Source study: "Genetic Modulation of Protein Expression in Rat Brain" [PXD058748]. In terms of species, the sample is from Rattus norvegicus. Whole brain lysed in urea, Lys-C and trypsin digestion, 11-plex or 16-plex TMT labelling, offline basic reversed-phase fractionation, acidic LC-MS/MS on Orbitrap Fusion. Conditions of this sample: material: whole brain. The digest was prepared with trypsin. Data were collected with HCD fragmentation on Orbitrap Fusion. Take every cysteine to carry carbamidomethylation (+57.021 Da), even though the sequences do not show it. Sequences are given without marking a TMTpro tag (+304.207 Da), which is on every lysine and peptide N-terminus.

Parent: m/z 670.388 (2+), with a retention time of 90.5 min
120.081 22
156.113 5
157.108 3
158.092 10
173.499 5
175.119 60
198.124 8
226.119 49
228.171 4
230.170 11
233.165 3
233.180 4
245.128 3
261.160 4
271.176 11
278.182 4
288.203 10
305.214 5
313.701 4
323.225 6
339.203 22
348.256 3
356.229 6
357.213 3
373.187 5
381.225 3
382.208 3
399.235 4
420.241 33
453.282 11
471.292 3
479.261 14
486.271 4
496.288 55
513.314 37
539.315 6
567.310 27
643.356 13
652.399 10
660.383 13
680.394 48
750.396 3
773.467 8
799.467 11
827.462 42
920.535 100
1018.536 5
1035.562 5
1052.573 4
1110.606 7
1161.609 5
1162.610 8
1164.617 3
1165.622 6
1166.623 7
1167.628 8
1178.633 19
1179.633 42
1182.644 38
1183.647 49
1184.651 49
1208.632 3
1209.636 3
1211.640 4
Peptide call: DFLFPQLR (very high)
Molecular formula: C58[13C]7H99N13[15N]2O15
Matched intensity: 64%
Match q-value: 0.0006
Observed mass: 1338.761 Da
Stretches of unproven order: P5-Q6
Matched peaks:
ion	m/z
y1	175.12
y2	288.20
y4	513.31
y5	660.38
y6	773.47
y7	920.54
b1	420.24
b2	567.31
b3	680.39
b4	827.46
b6	1052.57
y1-H2O	157.11
y1-NH3	158.09
y2-NH3	271.18
y3-NH3	399.24
y4-NH3	496.29
y5-NH3	643.36
a2	539.32
a3	652.40
a4	799.47
int. PQ-CO	198.12
int. PQ	226.12
int. FL-CO	233.17
int. FP	245.13
int. FL	261.16
int. PQL	339.20
int. FPQ	373.19
int. LFPQ	486.27
imm(F)	120.08
intact tag	305.21